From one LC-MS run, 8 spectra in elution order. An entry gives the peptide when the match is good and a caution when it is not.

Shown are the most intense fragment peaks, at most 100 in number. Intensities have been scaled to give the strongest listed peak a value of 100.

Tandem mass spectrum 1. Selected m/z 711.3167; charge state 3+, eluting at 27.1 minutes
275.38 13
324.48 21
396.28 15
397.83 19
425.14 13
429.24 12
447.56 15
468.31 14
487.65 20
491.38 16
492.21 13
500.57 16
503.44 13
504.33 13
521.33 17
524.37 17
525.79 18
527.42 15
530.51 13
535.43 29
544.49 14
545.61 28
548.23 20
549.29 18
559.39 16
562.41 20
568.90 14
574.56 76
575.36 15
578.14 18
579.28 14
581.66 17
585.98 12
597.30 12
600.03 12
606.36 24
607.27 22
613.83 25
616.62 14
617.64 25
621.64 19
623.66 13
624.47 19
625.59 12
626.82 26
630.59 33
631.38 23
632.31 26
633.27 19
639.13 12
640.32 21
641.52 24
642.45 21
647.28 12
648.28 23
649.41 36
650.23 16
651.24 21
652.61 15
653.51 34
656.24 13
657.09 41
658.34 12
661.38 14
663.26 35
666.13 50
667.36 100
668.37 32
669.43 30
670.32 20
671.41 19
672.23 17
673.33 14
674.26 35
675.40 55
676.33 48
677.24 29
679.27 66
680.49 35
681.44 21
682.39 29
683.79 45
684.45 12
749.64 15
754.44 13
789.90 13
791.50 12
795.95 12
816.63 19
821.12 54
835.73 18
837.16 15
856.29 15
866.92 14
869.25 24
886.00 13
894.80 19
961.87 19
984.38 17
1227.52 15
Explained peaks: y5 (606.36), y8 (984.38), b5 (663.26), b6(2+) (396.28), b8(2+) (574.56), y7 or b12(2+) (821.12)
Best candidate: RLQHQQLY(ph)YSQDDSNR with an M+1 precursor (0.90) or RLQHQQLYY(ph)SQDDSNR with an M+1 precursor (0.05)
The doubt is over which residue is modified.
Intensity explained: 10%; Protein match: Plakophilin-4 (PKP4, Q99569); Location: 1108-1123; Precursor neutral mass: 2130.928 Da (M+1 peak)

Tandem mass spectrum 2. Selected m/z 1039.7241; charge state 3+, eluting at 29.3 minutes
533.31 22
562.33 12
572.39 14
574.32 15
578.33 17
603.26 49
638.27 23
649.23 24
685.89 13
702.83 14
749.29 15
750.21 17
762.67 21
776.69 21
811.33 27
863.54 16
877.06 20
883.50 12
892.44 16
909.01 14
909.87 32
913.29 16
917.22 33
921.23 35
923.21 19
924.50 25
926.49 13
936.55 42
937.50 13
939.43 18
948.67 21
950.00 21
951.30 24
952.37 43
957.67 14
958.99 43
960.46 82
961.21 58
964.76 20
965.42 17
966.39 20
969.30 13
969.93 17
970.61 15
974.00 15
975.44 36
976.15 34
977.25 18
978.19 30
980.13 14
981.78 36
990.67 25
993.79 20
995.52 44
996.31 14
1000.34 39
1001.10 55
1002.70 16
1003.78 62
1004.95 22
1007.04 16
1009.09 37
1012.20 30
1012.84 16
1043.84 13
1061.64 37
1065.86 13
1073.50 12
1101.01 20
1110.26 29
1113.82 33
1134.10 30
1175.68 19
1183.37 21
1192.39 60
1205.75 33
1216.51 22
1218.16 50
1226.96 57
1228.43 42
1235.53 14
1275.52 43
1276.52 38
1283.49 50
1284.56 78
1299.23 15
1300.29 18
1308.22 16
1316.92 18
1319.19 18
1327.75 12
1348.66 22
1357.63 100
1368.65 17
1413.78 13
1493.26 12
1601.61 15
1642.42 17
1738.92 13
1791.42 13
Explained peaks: y7 (776.69), y12 (1275.52), y16(2+) (917.22), y17(2+) (960.46), y19(2+) (1061.64), y20(2+) (1183.37), y21(2+) (1226.96), y22(2+) (1283.49), y25(3+) (981.78), b8 (995.52), b11 (1284.56), b15(2+) (921.23), b5-H2O (533.31), y12 M+1 (1276.52)
Best candidate: SSTQM(ox)NSY(ph)SDSGY(ph)QEAGSFHNSQNVSK with an M+1 precursor (0.40) or SSTQM(ox)NSY(ph)SDS(ph)GYQEAGSFHNSQNVSK with an M+1 precursor (0.15) or SSTQM(ox)NSYSDS(ph)GY(ph)QEAGSFHNSQNVSK with an M+1 precursor (0.10) or SSTQM(ox)NS(ph)YSDSGY(ph)QEAGSFHNSQNVSK with an M+1 precursor (0.05)
The doubt is over which residue is modified.
Precursor neutral mass: 3116.150 Da (M+1 peak)

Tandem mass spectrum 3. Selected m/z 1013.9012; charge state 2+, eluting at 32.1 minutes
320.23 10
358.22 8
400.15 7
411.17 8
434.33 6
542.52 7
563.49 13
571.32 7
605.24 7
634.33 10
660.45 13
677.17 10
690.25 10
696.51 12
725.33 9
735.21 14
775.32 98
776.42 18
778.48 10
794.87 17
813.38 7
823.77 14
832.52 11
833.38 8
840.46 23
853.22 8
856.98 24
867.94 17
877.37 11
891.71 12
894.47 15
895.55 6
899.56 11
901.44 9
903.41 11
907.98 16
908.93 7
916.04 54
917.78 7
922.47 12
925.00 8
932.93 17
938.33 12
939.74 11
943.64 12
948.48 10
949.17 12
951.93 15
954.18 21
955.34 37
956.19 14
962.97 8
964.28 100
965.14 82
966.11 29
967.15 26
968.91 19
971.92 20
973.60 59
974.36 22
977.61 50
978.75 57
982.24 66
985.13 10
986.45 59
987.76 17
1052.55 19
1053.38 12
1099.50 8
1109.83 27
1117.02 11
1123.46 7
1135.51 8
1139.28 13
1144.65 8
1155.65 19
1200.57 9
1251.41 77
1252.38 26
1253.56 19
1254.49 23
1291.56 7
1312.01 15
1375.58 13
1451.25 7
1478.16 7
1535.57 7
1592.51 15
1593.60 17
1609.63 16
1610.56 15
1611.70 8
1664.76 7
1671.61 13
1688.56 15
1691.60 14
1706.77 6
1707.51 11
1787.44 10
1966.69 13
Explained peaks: y6 (894.47), y8 (1052.55), y9 (1123.46), y11 (1251.41), y13 (1609.63), y14 (1706.77), b2 (320.23), b4 (660.45), b5 (775.32), b6 (832.52), b7 (903.41), b11 (1375.58), b14 (1688.56), y3-H2O (434.33), y5-NH3 (634.33), y6-NH3 (877.37), y13-NH3 (1592.51), b3-NH3 (400.15), b14-NH3 (1671.61), b5 M+1 (776.42), y6 M+1 (895.55), y8 M+1 (1053.38), y11 M+1 (1252.38), y13-NH3 M+1 (1593.60), y13 M+1 (1610.56)
Best candidate: YRPY(ph)DGAASAY(ph)AQNYR with an M+1 precursor (0.75) or Y(ph)RPYDGAASAY(ph)AQNYR with an M+1 precursor (0.20)
The doubt is over which residue is modified.
Protein match: Protein transport protein Sec16A (SEC16A, O15027); Location: 1199-1214; Precursor neutral mass: 2025.788 Da (M+1 peak)

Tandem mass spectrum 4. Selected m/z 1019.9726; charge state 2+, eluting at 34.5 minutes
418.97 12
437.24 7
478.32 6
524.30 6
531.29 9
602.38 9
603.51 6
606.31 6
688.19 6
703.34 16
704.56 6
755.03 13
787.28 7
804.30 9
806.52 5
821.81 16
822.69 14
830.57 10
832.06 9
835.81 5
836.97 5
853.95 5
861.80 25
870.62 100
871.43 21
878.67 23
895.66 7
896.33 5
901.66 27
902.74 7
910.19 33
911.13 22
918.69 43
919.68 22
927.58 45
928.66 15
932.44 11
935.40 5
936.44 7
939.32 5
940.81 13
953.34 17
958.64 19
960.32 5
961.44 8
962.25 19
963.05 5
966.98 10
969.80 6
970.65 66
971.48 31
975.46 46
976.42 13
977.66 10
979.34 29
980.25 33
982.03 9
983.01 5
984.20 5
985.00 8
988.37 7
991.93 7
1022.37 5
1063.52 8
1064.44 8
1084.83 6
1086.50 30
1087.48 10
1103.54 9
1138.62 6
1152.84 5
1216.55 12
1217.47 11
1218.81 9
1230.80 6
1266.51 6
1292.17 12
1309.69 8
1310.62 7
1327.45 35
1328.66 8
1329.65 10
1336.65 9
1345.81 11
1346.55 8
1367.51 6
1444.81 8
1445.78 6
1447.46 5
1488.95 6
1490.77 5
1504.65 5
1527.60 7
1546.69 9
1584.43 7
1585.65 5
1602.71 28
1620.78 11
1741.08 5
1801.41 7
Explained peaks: y3 (531.29), y4 (602.38), y5 (703.34), y8 (975.46), y9 (1103.54), y10 (1216.55), y11 (1345.81), y12 (1444.81), y14 (1602.71), y15(2+) (870.62), y16(2+) (927.58), b9 (935.40), b10 (1063.52), b16 (1620.78), b17(2+) (932.44), y9-NH3 (1086.50), y13-H2O (1527.60), b8-H2O (804.30), b15-NH3 (1490.77), y7 or y16-H2O(2+) (918.69), y8 M+1 (976.42), y9-NH3 M+1 (1087.48), y10 M+1 (1217.47), y12 M+1 (1445.78)
Best candidate: SPNHGTVELQGSQTALY(ph)R with an M+1 precursor (0.95)
Intensity explained: 34%; Protein match: Plakophilin-4 (PKP4, Q99569); Location: 427-444; Precursor neutral mass: 2037.931 Da (M+1 peak)

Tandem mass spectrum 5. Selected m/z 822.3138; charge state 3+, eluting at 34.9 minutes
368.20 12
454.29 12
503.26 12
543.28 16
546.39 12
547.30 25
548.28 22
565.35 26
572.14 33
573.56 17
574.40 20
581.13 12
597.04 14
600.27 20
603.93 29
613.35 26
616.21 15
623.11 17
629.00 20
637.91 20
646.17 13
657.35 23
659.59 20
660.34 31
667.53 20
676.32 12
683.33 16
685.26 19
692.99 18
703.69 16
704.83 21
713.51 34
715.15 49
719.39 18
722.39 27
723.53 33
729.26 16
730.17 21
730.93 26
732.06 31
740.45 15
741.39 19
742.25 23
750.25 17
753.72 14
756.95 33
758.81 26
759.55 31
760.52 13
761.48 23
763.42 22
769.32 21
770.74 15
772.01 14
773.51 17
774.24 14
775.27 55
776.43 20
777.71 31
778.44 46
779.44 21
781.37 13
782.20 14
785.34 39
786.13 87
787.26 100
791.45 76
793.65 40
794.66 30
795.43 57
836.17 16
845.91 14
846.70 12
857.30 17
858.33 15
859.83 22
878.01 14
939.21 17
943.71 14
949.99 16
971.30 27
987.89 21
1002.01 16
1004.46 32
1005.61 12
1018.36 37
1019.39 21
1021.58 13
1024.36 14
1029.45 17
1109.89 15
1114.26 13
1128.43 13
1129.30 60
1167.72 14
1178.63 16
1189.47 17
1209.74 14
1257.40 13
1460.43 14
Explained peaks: y3 (547.30), y4 (660.34), y5 (775.27), y6 (1018.36), y8(2+) (637.91), b5 (600.27), b6 (729.26), b7 (857.30), b8 (1004.46), b10 (1189.47), b11(2+) (659.59), b12(2+) (723.53), y7-H2O (1128.43), y8-NH3 (1257.40), y5 M+1 (776.43), b8 M+1 (1005.61), y6 M+1 (1019.39)
Best candidate: TVHDM(ox)EQFGQQQY(ph)DIY(ph)ER with an M+2 precursor (0.75) or TVHDM(ox)EQFGQQ(deam)QY(ph)DIY(ph)ER with an M+1 precursor (0.10)
Deamidation and a 13C precursor both add about 1 Da.
Protein match: Plakophilin-4 (PKP4, Q99569); Location: 357-374; Precursor neutral mass: 2463.920 Da (M+2 peak)

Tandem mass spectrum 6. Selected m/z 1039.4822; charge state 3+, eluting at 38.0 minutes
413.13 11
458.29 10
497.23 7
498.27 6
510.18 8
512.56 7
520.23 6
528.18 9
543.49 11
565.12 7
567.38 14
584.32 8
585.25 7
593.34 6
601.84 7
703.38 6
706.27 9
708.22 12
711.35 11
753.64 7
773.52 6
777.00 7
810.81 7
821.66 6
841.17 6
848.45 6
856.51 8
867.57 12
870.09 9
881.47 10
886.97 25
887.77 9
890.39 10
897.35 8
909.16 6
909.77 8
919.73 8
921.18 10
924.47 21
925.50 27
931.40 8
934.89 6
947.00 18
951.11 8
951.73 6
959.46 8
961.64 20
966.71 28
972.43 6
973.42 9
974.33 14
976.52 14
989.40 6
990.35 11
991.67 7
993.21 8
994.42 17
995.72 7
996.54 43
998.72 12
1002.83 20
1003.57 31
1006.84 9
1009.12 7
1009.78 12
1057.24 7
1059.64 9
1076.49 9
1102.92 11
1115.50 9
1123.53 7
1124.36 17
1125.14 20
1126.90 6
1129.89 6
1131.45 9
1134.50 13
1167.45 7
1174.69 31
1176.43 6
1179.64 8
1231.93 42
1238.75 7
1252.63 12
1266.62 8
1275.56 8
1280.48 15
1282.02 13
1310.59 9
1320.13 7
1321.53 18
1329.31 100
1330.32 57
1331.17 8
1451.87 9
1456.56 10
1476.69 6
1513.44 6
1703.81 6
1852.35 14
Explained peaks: y5 (567.38), y8 (881.47), y11 (1167.45), y11(2+) (584.32), y17(2+) (897.35), y19(2+) (1002.83), y20(2+) (1124.36), y24(2+) (1329.31), y25(3+) (924.47), b4 (458.29), b8 (867.57), b11 (1321.53), b13(2+) (773.52), b17(2+) (974.33), b24(2+) (1310.59), y20-H2O(2+) (1115.50), y24-H2O(2+) (1320.13), b18(2+) or y9 (1009.78), y12 or y23(2+) (1280.48)
Best candidate: TLENPVNVY(ph)NPSHSDSLASQQSVASHPR with an M+2 precursor (0.55) or TLENPVNVY(ph)N(deam)PSHSDSLASQQSVASHPR with an M+1 precursor (0.20)
Deamidation and a 13C precursor both add about 1 Da.
Precursor neutral mass: 3115.425 Da (M+2 peak)

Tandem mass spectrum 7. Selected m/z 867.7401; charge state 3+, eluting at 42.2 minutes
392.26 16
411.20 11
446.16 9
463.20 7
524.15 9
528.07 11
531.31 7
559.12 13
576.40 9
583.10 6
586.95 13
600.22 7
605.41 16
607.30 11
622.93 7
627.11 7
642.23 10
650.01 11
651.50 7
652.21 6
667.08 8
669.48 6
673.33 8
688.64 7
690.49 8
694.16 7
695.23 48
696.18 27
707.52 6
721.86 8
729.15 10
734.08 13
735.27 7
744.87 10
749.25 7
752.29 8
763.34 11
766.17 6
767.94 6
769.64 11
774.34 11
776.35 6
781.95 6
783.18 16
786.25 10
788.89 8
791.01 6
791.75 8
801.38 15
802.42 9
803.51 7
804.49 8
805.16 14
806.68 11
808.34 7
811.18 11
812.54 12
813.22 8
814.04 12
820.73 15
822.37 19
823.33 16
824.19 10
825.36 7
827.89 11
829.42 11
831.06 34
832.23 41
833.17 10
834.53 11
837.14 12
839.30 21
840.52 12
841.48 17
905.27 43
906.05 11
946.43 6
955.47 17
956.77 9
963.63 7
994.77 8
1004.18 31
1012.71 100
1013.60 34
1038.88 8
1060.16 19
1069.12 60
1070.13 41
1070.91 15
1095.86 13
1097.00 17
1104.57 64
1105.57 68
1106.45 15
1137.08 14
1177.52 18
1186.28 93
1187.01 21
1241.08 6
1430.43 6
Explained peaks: y8(2+) (586.95), y9(2+) (651.50), y14(2+) (905.27), y15(2+) (955.47), y16(2+) (1012.71), y17(2+) (1069.12), y18(2+) (1104.57), y19(2+) (1186.28), b3 (392.26), b4 (463.20), b5 (576.40), b6 (690.49), b9 (963.63), b12(2+) (650.01), b4-NH3 (446.16), b6-NH3 (673.33), b7-NH3 (774.34), b11-H2O(2+) (605.41), b14(2+) or a7 (763.34)
Best candidate: NNYALNTTATYAEPYRPIQY(ph)R with an M+2 precursor (0.60) or NNYALNTTATYAEPY(ph)RPIQYR with an M+2 precursor (0.35)
The doubt is over which residue is modified.
Protein match: Plakophilin-4 (PKP4, Q99569); Location: 468-488; Precursor neutral mass: 2600.198 Da (M+2 peak)

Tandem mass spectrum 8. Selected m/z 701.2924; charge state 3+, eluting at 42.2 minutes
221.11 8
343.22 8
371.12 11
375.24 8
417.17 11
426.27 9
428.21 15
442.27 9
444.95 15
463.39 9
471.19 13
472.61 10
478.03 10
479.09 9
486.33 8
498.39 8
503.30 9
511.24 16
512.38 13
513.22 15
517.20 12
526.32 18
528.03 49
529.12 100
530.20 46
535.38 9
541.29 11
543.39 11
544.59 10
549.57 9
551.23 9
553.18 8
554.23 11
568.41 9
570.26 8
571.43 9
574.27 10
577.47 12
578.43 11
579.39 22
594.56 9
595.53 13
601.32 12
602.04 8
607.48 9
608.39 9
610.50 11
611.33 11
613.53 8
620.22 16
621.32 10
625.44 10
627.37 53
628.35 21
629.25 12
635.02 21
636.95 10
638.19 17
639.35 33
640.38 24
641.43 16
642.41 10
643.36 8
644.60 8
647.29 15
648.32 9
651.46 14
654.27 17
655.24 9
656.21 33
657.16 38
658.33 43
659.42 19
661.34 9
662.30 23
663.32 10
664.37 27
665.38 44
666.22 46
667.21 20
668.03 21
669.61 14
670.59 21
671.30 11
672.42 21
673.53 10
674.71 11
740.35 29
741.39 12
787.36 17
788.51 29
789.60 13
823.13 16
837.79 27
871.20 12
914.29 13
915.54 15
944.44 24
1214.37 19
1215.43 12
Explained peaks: y4 (526.32), y5 (627.37), y6 (740.35), y8 (944.44), y9(2+) (594.56), y10(2+) (658.33), y12(2+) (787.36), y13(2+) (823.13), y16(2+) (915.54), b4 (343.22), b7 (528.03), b8 (657.16), b10 (914.29), b11(2+) (579.39), b12 (1214.37), b15(2+) (788.51), y4-H3PO4 (428.21), y5-H3PO4 (529.12), b8-H2O (639.35), y5-H3PO4 M+1 (530.20), y5 M+1 (628.35), y6 M+1 (741.39), b12 M+1 (1215.43)
Best candidate: AAEAGGAEEQY(ph)GFLTT(ph)PTK with an M+1 precursor (0.75) or AAEAGGAEEQY(ph)GFLTTPT(ph)K with an M+1 precursor (0.20)
The doubt is over which residue is modified.
Protein match: Microtubule-associated protein 1B (MAP1B, P46821); Location: 1052-1070; Precursor neutral mass: 2100.855 Da (M+1 peak)

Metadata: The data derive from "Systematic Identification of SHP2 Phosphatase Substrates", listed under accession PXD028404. Sample species: Homo sapiens. The sample: strain: HEK293 SHP2 knockout; material: cells; genotype: SHP2 C459S/D425A substrate-trapping mutant. Proteins were proteolysed with trypsin. Instrument and fragmentation method: LTQ Orbitrap Velos, CID. Fragments were measured at unit resolution, so match them within 0.5 m/z.